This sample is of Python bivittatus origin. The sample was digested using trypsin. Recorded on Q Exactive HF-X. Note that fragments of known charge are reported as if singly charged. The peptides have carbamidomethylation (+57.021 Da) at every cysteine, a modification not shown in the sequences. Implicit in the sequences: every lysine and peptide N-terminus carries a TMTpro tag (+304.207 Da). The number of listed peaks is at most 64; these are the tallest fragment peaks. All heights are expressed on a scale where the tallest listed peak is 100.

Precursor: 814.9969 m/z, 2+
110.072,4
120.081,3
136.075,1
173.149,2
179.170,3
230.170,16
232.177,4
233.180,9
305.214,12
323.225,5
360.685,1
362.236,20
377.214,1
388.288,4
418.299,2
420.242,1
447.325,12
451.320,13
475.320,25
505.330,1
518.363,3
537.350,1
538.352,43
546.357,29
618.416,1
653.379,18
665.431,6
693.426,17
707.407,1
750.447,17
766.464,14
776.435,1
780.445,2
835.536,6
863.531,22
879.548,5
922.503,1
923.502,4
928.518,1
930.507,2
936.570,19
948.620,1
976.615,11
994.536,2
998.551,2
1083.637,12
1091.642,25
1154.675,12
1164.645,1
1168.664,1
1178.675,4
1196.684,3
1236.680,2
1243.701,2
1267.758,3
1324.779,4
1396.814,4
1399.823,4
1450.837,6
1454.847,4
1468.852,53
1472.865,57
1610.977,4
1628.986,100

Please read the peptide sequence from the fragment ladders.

At charge 2+, a precursor m/z of 814.9969 gives a neutral mass of 1627.979 Da.

y ladder, starting at 19.018 for water plus a proton, read from the C-terminus:
y1 451.320: +432.302 = K(+304.21)
y2 538.352: +87.032 = S
y3 653.379: +115.027 = D
y4 766.464: +113.085 = L/I
y5 879.548: +113.084 = L/I
y6 936.570: +57.022 = G
y7 1083.637: +147.067 = F
y8 1154.675: +71.038 = A
y9 1267.758: +113.083 = L/I
Beyond the last y ion, up to the whole peptide (MH+): 361.23 = G with the terminal +304.21

b series read N-terminus first; origin at a proton (1.007):
b1 362.236: +361.229 = G with the terminal +304.21
b2 475.320: +113.084 = L/I
b3 546.357: +71.037 = A
b4 693.426: +147.069 = F
b5 750.447: +57.021 = G
b6 863.531: +113.084 = L/I
b7 976.615: +113.084 = L/I
b8 1091.642: +115.027 = D
b9 1178.675: +87.033 = S
From: last b ion; to: whole peptide (MH+ - H2O); difference: 432.30 = K(+304.21)

Matched peptide: GIAFGLLDSK. Calculated mass: 1627.979 Da. Note that the steps do not separate L from I.

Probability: 0.99
Interpreted peaks:
451.32: y1
538.35: y2
653.38: y3
766.46: y4
879.55: y5
936.57: y6
1083.64: y7
1154.68: y8
1267.76: y9
362.24: b1
475.32: b2
546.36: b3
693.43: b4
750.45: b5
863.53: b6
976.62: b7
1091.64: b8
1178.68: b9
447.33: a2
518.36: a3
665.43: a4
835.54: a6
948.62: a7
1628.99: precursor
120.08: immonium F
305.21: tag ion